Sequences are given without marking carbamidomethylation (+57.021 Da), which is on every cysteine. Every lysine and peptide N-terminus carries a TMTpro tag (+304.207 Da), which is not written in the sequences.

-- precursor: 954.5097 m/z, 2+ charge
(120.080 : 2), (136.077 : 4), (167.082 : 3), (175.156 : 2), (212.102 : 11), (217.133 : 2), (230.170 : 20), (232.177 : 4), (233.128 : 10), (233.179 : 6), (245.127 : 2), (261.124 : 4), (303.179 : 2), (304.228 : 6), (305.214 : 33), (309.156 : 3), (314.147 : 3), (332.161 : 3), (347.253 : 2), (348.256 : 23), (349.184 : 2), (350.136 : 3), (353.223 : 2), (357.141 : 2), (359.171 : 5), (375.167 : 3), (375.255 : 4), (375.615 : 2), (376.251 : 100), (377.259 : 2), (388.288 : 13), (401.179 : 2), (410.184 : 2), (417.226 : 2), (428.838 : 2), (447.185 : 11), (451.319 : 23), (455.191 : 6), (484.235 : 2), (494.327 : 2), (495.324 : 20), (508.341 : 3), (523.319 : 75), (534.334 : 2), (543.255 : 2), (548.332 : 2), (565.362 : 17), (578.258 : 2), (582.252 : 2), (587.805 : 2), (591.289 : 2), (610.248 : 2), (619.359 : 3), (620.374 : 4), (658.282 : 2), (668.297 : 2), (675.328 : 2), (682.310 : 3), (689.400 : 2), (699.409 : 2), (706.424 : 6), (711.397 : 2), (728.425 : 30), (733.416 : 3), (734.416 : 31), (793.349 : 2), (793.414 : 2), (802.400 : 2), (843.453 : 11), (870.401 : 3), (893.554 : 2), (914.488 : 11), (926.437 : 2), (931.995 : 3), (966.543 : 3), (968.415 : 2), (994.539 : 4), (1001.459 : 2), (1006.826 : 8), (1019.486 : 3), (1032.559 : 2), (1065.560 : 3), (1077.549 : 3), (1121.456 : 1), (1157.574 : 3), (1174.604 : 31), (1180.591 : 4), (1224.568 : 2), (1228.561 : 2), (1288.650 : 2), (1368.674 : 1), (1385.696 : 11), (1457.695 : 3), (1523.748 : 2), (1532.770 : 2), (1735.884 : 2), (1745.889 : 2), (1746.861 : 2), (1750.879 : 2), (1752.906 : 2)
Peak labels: [(451.319, "y1"), (565.362, "y2"), (728.425, "y3"), (843.453, "y4"), (914.488, "y5"), (1077.549, "y6"), (1174.604, "y7"), (587.805, "y7^2"), (1288.650, "y8"), (1385.696, "y9"), (1532.770, "y10"), (376.251, "b1"), (523.319, "b2"), (620.374, "b3"), (734.416, "b4"), (994.539, "b6"), (1065.560, "b7"), (1180.591, "b8"), (1457.695, "b10"), (548.332, "y2-NH3"), (711.397, "y3-NH3"), (1157.574, "y7-NH3"), (1368.674, "y9-NH3"), (348.256, "a1"), (495.324, "a2"), (706.424, "a4"), (212.102, "int. PN"), (217.133, "int. FP-CO"), (233.128, "int. PY-CO"), (245.127, "int. FP"), (261.124, "int. PY"), (309.156, "int. PNP"), (332.161, "int. PYA"), (350.136, "int. YAD"), (359.171, "int. FPN"), (375.167, "int. NPY"), (447.185, "int. PYAD"), (543.255, "int. PNPYA"), (610.248, "int. PYADY"), (658.282, "int. PNPYAD"), (120.080, "F immonium"), (136.077, "Y immonium"), (305.214, "intact tag")]
Best candidate: AFPNPYADYNK (prob. 99%)
Modified residues: only the fixed ones
Chemical formula: C77[13C]14H132N16[15N]4O24
Explained intensity: 76%
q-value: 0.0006
Order not fixed by the main ion series: none

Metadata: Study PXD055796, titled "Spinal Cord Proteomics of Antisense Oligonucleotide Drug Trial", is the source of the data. The sample originates from Homo sapiens. Sample details: run type: fraction series; material: spinal cord tissue; extract: high-pH reversed-phase peptide fraction; fraction: 06. The digest was prepared with trypsin. MS2 spectra: HCD, acquired on Orbitrap Astral.